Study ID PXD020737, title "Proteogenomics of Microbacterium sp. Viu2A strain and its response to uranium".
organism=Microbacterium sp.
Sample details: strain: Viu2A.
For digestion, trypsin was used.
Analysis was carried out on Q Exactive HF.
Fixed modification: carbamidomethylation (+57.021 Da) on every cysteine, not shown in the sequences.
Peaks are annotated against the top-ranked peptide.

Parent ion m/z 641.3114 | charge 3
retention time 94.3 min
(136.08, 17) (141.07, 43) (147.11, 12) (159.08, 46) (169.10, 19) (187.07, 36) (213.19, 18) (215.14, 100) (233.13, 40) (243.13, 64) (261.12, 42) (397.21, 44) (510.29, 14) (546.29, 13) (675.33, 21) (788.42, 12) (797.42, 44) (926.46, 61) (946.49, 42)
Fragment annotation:
Y immonium	136.08
y1	147.11
a2	159.08
b2	187.07
y5	546.29
y6	675.33
y7	788.42
y9	946.49
Peptide call: GEFDPAPYVGTLENEGVK, fairly high, 90%
Mass error: +1.0 ppm
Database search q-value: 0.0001
Order not shown by the fragments: G1-E2, F3-V9, G10-T11, N14-V17